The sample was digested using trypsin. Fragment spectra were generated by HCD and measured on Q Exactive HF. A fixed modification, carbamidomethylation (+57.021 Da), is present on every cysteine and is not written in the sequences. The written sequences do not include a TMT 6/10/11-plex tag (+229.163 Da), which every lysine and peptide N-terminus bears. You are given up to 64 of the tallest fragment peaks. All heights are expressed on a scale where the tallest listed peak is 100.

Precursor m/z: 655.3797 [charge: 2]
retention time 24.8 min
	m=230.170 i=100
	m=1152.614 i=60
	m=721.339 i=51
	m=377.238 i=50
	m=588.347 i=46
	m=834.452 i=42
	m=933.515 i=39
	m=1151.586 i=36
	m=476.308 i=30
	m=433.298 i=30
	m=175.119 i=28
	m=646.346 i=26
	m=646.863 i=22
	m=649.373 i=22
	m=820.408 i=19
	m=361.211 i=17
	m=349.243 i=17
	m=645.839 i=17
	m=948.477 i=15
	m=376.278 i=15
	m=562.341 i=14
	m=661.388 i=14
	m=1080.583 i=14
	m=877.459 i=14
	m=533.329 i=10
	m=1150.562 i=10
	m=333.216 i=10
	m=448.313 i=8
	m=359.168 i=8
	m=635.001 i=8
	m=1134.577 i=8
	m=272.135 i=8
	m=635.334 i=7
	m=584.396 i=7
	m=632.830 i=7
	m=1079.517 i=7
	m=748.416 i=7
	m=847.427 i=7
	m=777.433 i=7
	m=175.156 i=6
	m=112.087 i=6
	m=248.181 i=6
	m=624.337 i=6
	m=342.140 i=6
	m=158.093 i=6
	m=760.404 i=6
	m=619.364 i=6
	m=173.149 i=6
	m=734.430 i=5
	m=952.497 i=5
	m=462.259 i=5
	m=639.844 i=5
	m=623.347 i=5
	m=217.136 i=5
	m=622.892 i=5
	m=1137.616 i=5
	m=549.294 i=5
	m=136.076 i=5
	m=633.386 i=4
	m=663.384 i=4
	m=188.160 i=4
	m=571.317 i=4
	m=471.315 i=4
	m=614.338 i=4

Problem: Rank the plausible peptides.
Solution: FVGQSEGK, very high, 99%

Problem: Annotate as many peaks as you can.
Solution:
cleaved tag 230.170
a1 349.243
y1 376.278
b1 377.238
y2 433.298
a2 448.313
b2 476.308
b3 533.329
y3 562.341
precursor-NH3++ 646.863
y4 649.373
b4 661.388
b5 748.416
y5-NH3 760.404
y5 777.433
y6 834.452
b6 877.459
y7 933.515
Further peaks fit a co-eluting peptide: MTSGDVLSNR (2+), giving y1 175.119, b2 462.259, b3 549.294, y5 588.347, b5 721.339, b6 820.408, y8 847.427, y9 948.477